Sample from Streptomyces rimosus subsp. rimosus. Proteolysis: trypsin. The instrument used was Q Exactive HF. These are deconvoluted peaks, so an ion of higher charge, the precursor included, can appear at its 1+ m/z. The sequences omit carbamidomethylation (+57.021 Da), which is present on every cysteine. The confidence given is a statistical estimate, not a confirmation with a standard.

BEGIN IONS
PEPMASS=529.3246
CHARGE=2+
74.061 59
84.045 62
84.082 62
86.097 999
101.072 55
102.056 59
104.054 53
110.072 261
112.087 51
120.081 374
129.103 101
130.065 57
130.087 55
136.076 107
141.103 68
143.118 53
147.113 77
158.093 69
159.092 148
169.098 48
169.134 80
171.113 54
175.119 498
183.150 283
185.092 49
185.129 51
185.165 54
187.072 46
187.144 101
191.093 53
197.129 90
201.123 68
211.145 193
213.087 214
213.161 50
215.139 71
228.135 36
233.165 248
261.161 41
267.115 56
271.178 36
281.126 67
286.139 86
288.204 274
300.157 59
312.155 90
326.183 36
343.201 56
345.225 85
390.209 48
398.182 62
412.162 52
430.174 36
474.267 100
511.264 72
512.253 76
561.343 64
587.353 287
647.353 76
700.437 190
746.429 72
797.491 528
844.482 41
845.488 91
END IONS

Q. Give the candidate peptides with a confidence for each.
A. FLPLIEGIR, probability 0.99

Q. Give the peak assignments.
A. 175.119 y1; 288.204 y2; 345.225 y3; 474.267 y4; 587.353 y5; 700.437 y6; 797.491 y7; 261.161 b2; 158.093 y1-NH3; 271.178 y2-NH3; 233.165 a2; 143.118 int GI-CO; 171.113 int GI; 183.150 int LP-CO; 187.072 int EG; 211.145 int LP; 300.157 int IEG; 84.045 imm(E-H2O); 86.097 imm(L/I); 102.056 imm(E); 112.087 imm(R-NH3); 120.081 imm(F)

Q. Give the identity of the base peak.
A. Peak m/z 86.097 -> imm(L/I): the immonium ion of leucine or isoleucine.